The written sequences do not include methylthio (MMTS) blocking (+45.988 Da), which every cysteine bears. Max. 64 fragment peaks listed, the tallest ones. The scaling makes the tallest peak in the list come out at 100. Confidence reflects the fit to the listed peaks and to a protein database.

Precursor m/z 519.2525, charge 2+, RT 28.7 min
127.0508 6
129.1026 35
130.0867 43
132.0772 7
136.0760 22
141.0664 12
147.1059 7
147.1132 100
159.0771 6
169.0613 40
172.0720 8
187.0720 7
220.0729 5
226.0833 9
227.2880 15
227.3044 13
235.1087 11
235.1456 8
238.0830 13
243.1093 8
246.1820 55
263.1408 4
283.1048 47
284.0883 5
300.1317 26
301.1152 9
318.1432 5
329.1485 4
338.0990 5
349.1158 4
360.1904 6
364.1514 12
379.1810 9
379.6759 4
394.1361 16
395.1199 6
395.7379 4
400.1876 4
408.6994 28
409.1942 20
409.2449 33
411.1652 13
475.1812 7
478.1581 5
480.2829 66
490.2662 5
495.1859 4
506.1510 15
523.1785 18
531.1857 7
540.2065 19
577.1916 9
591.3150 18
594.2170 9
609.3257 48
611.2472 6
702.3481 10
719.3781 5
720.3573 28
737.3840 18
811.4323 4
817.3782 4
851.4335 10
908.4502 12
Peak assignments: 147.11 -> y1; 246.18 -> y2; 409.24 -> y3; 480.28 -> y4; 609.33 -> y5; 737.38 -> y6; 851.43 -> y7; 908.45 -> y8; 187.07 -> b2; 301.12 -> b3; 129.10 -> y1-H2O; 130.09 -> y1-NH3; 591.32 -> y5-H2O; 719.38 -> y6-H2O; 720.36 -> y6-NH3; 360.19 -> y6-H2O²⁺; 169.06 -> b2-H2O; 283.10 -> b3-H2O; 284.09 -> b3-NH3; 411.17 -> b4-H2O; 540.21 -> b5-H2O; 611.25 -> b6-H2O; 159.08 -> a2; 172.07 -> int(GN); 235.11 -> int(AY); 235.15 -> int(YV-CO); 243.11 -> int(NQ); 263.14 -> int(YV); 300.13 -> int(GNQ); 329.15 -> int(QEA); 364.15 -> int(EAY); 136.08 -> Imm-Y
Putative peptide: EGNQEAYVK [0.90]
Modified residues: none | Precursor error: +7.6 ppm | Bond coverage: 8 of 8 | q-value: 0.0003 | Precursor neutral mass: 1036.490 Da

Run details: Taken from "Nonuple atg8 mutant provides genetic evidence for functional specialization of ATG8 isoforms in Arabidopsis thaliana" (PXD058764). The material is from Arabidopsis thaliana. Sample details: strain: Col-0; material: seedlings, 7-day-old; extract: streptavidin pull-down of biotinylated proteins, on-bead trypsin digest. The proteins underwent trypsin digestion. Instrument: Orbitrap Exploris 480; fragmentation: HCD.